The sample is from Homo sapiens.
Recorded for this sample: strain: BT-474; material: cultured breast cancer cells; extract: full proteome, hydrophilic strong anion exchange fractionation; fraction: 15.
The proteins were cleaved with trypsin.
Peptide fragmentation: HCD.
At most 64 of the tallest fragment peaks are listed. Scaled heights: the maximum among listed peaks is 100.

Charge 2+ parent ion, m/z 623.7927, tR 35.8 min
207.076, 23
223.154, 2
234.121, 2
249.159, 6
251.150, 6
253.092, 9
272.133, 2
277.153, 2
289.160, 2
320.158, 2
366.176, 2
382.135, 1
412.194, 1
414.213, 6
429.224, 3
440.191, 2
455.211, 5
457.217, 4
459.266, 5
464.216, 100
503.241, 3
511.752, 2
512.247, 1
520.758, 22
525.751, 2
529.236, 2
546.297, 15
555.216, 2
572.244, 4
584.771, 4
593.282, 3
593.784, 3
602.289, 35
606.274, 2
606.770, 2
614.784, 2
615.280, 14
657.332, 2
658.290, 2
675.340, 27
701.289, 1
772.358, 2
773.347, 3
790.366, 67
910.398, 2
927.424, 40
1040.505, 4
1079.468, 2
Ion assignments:
ion	m/z
b1	207.076
internal LH-CO	223.154
internal LH	251.150
internal HD	253.092
y2-NH3	272.133
y2	289.160
b2	320.158
internal LHD	366.176
internal HDE	382.135
a3	429.224
y8-H2O++	455.211
b3	457.217
y4	459.266
y8++	464.216
y9-H2O++	511.752
y9-NH3++	512.247
y9++	520.758
y5	546.297
b4	572.244
prec-H2O++	614.784
prec-NH3++	615.280
y6-H2O	657.332
y6	675.340
b5	701.289
y7-H2O	772.358
y7	790.366
y8-NH3	910.398
y8	927.424
y9	1040.505
Suggested sequence: (carb)-YLHDESGLNR - confident
Modifications: carbamylation on the N-terminus; Precursor mass error: -2.4 ppm; Bond coverage: 7 of 9; Protein match: Septin-2 (SEPTIN2, Q15019); Protein positions: 129-138; Organism: Homo sapiens; Observed mass: 1245.571 Da; Order taken from the database: G7-L8, N9-R10